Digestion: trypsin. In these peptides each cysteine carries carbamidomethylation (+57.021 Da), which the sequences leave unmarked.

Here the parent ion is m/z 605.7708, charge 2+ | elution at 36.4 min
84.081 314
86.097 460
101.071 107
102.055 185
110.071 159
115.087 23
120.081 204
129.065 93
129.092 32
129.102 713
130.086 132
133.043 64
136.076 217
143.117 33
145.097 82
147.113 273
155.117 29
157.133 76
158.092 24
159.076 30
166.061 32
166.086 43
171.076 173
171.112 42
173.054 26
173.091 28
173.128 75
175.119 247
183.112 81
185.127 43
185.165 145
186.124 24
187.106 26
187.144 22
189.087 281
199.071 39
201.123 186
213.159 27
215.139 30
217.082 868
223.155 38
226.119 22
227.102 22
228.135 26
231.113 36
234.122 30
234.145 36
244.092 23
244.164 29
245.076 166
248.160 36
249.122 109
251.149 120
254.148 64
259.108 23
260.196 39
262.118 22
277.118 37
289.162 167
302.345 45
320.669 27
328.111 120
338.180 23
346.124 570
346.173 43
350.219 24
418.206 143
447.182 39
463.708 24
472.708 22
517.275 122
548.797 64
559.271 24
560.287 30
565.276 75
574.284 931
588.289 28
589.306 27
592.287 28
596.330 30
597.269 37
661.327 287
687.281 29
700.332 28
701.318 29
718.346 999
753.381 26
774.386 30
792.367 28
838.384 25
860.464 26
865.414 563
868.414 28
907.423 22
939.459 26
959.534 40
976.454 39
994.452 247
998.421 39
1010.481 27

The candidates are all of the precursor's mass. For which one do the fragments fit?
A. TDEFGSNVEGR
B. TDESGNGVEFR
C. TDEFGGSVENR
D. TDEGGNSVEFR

Option C: TDEFGGSVENR. A count of matched b and y ions gives 8 for A, 5 for B, 10 for C and 5 for D.

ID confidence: high
Peak assignments: y7 (718.346), b2 (217.082), b3 (346.124), y8 (865.414), y6 (661.327), a2 (189.087), y1 (175.119), y9 (994.452), imm(F) (120.081), imm(E) (102.055), y2 (289.162), internal DE (245.076), y3 (418.206), y4 (517.275), b3-H2O (328.111), internal EF-CO (249.122), b2-H2O (199.071), y9-H2O (976.454), internal EF (277.118), y7-NH3 (701.318), y7-H2O (700.332), internal SV (187.106), y1-NH3 (158.092), internal EN (244.092), internal EF-H2O (259.108), internal FGG (262.118)